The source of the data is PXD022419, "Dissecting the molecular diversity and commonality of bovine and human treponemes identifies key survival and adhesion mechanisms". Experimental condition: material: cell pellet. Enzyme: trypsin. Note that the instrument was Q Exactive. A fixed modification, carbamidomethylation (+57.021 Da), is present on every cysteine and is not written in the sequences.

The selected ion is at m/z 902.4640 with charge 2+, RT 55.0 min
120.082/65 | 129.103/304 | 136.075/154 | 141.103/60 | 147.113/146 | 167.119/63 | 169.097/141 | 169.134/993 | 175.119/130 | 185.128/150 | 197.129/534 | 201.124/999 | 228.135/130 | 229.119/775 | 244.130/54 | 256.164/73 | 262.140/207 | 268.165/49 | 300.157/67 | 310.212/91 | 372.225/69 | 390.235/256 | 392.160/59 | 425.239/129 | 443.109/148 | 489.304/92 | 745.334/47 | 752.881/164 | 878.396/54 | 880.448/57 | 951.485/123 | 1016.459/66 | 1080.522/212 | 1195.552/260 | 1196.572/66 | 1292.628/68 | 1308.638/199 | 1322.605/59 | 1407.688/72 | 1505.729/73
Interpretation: DLAPVLDEANNYVKDK, 99%
Intensity explained: 85% | Residues the ladder does not order: D1-L2, N10-Y12
Peak annotations: 129.10 = y1-H2O, 136.08 = imm. Y, 141.10 = int(AP-CO), 147.11 = y1, 169.10 = int(AP), 169.13 = int(PV-CO), 185.13 = int(LA), 197.13 = int(PV), 201.12 = a2, 229.12 = b2, 244.13 = y2-H2O, 262.14 = y2, 268.17 = int(APV), 300.16 = b3, 310.21 = int(PVL), 372.23 = y3-H2O, 390.24 = y3, 425.24 = int(PVLD), 489.30 = y4, 752.88 = y13 2+, 880.45 = y7, 951.49 = y8, 1080.52 = y9, 1195.55 = y10, 1308.64 = y11, 1407.69 = y12